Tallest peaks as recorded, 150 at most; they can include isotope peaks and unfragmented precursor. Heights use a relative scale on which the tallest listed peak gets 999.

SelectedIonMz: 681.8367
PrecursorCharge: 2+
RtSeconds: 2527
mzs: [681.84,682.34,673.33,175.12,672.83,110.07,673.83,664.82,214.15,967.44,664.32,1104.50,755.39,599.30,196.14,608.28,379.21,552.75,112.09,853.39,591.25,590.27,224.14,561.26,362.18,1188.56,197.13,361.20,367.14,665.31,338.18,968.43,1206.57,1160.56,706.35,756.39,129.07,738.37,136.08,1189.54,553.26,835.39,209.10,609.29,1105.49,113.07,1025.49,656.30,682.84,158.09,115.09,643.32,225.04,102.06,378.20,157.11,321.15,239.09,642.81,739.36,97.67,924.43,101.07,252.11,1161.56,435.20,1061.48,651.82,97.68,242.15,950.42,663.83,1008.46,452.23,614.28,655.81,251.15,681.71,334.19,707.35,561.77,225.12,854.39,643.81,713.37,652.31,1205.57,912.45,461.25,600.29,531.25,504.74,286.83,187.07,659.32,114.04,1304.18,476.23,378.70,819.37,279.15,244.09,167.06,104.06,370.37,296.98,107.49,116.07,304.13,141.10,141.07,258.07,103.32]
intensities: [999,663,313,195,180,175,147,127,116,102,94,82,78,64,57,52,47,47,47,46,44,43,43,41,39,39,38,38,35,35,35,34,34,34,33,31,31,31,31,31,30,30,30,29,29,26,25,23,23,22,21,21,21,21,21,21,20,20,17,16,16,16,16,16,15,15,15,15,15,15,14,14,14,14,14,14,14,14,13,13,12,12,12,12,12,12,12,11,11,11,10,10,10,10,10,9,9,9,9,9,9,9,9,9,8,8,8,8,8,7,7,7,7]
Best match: QIHNDRFNYR
Certainty: near certain
Modifications: none
Molecular formula: C59H87N21O17
Monoisotopic mass: 1361.6589 Da
Intensity explained: 79%
Neutral mass: 1361.659 Da
Peaks accounted for: y1 at 175.12; y2 at 338.18; y3 at 452.23; y4 at 599.30; y5 at 755.39; y5++ at 378.20; y8++ at 561.26; b2 at 242.15; b3 at 379.21; b5 at 608.28; b8 at 1025.49; b9 at 1188.56; y1-H2O at 157.11; y1-NH3 at 158.09; y2-NH3 at 321.15; y3-NH3 at 435.20; y5-NH3 at 738.37; y6-NH3 at 853.39; y7-NH3 at 967.44; y8-NH3 at 1104.50; y8-NH3++ at 552.75; b2-H2O at 224.14; b2-NH3 at 225.12; b3-H2O at 361.20; b3-NH3 at 362.18; b4-NH3 at 476.23; b5-H2O at 590.27; b5-NH3 at 591.25; b8-NH3 at 1008.46; b8-NH3++ at 504.74; a1 at 101.07; a2 at 214.15; a9 at 1160.56; prec-H2O++ at 672.83; prec-NH3++ at 673.33; prec++ at 681.84; internal-IH at 251.15; internal-HN at 252.11; internal-HND at 367.14; H immonium at 110.07; R-NH3 immonium at 112.09; Y immonium at 136.08; y5++ iso1 at 378.70; y8-NH3++ iso1 at 553.26; y8++ iso1 at 561.77; b5 iso1 at 609.29; prec-NH3++ iso1 at 673.83; prec++ iso1 at 682.34; prec++ iso2 at 682.84; y5-NH3 iso1 at 739.36; y5 iso1 at 756.39; y6-NH3 iso1 at 854.39; y7-NH3 iso1 at 968.43; a9 iso1 at 1161.56

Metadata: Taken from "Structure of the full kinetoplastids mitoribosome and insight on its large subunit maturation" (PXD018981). The study covers Leishmania tarentolae and Trypanosoma cruzi cruzi. Proteolysis was carried out with trypsin. Spectra were recorded on Q Exactive using HCD fragmentation.